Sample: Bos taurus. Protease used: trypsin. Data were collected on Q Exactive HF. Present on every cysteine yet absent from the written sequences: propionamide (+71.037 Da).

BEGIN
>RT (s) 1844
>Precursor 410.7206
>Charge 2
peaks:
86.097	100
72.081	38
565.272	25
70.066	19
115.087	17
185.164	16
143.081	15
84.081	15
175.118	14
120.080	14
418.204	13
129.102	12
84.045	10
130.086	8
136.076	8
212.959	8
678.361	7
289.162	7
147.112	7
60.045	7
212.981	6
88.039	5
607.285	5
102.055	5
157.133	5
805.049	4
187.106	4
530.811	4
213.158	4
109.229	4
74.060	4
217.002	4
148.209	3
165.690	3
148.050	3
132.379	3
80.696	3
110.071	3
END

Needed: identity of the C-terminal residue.
Arginine (R).

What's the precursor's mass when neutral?
That works out to 819.427 Da: (m/z − 1.00728) × 2.

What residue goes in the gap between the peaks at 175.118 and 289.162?
The difference is 114.044, which corresponds to asparagine (N), residue mass 114.043.

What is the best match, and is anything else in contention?
AALFENR
Reliability: 99%

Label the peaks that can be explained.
{"175.118": "y1+", "289.162": "y2+", "418.204": "y3+", "565.272": "y4+", "678.361": "y5+", "143.081": "b2+", "115.087": "a2+", "84.045": "imm(E-H2O)", "86.097": "imm(L/I)", "102.055": "imm(E)", "120.080": "imm(F)"}

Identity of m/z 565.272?
Assignment for m/z 565.272: y4+, i.e. the last 4 residues (FENR), charge 1+.

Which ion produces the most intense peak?
At m/z 86.097: imm(L/I), corresponding to the immonium ion of leucine or isoleucine.